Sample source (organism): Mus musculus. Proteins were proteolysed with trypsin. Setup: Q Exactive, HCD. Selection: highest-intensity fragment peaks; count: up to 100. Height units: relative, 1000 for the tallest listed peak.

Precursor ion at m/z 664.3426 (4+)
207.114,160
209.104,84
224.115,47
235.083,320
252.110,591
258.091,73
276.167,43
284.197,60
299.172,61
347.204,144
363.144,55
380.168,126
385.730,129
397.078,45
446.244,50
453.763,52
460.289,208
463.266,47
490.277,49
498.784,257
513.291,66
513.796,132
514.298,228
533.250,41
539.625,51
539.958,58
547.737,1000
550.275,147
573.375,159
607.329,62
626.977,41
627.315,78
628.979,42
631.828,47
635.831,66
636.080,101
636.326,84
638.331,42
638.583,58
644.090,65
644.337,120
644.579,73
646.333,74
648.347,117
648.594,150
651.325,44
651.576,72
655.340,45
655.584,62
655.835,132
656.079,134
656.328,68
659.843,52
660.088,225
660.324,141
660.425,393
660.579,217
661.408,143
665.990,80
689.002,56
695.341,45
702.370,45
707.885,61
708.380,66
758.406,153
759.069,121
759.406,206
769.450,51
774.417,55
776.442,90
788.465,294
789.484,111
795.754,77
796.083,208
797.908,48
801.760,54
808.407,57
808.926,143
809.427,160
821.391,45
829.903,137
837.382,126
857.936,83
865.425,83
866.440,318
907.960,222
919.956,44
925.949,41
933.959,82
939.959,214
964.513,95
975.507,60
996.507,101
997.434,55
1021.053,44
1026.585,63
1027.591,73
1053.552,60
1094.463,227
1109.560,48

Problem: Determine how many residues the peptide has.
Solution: Length: 23 residues.

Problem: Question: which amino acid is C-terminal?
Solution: Arginine, i.e. R.

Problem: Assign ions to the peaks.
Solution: 276.17 -> y2 +TR; 347.20 -> y3 +A; 460.29 -> y4 +L; 573.38 -> y5 +L; 788.47 -> y7 +QS; 463.27 -> y8^2 +H; 498.78 -> y9^2 +A; 707.89 -> y12^2 +FRD; 758.41 -> y13^2 +T; 808.93 -> y14^2 +T; 539.63 -> y14^3; 866.44 -> y15^2 +D; 939.96 -> y16^2 +M(+15.99); 626.98 -> y16^3; 996.51 -> y17^2 +L; 702.37 -> y18^3 +L; 759.07 -> y20^3 +GL; 801.76 -> y21^3 +Q; 635.83 -> y22^4 +H; 252.11 -> b2 +NH; 380.17 -> b3 +Q; 550.28 -> b5 +GL; 776.44 -> b7 +LL; 829.90 -> b14^2; 865.43 -> b15^2 +A; 933.96 -> b16^2 +H; 385.73 -> y7-18^2; 490.28 -> y9-17^2; 857.94 -> y15-17^2; 907.96 -> y16-64^2; 235.08 -> b2-17; 363.14 -> b3-17; 533.25 -> b5-17; 646.33 -> b6-17; 759.41 -> b7-17; 821.39 -> b14-17^2; 224.12 -> a2; 648.35 -> precursor-64^4; 659.84 -> precursor-18^4; 660.09 -> precursor-17^4; 209.10 -> int. AH; 284.20 -> int. GLL; 299.17 -> int. QGL; 539.96 -> y14^3+i; 627.32 -> y16^3+i; 636.08 -> y22^4+i; 636.33 -> y22^4+2i; 648.59 -> precursor-64^4+i; 708.38 -> y12^2+i; 809.43 -> y14^2+i

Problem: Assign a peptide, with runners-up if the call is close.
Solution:
  NHQGLLLM(+15.99)DTTFRDAHQSLLATR: near certain, 99%